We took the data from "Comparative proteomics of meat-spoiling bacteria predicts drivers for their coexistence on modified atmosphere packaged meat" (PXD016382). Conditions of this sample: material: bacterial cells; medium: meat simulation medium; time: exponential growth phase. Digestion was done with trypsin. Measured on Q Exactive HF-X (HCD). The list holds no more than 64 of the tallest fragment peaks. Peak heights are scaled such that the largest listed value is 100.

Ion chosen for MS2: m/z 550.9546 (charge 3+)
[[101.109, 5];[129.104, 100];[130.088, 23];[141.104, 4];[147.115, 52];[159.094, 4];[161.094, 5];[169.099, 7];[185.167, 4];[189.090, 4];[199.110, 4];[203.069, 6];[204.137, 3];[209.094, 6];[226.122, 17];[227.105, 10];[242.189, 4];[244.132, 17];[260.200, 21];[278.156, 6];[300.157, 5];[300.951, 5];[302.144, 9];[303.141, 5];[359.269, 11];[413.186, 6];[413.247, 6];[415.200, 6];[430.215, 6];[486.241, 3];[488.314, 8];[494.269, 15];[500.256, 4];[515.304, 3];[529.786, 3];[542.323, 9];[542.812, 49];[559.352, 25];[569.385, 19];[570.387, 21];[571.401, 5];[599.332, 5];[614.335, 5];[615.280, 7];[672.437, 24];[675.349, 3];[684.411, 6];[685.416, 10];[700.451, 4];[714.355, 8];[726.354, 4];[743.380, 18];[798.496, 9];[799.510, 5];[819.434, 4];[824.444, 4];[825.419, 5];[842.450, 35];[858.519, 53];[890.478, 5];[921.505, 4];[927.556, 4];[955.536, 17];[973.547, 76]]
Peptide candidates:
1. TSLYQHGTLAMLMGK (probable)
Mods: none; Formula: C72H119N19O21S2; Matched intensity: 24%; Backbone bonds with an ion: 6 of 14; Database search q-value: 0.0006; Measured neutral mass: 1649.842 Da
Matched peaks:
101.109 → imm K
129.104 → y1-H2O
130.088 → y1-NH3
147.115 → y1
161.094 → a2
189.090 → b2
204.137 → y2
529.786 → y10++
675.349 → y12++
921.505 → y9
Likely interfering peptide: KDWLAEVIK [z=2] - b2 244.132, y2 260.200, y3 359.269, b3 430.215, y4 488.314, y5 559.352, b5 614.335, y6 672.437, b6 743.380, b7 842.450, y7 858.519, b8 955.536, y8 973.547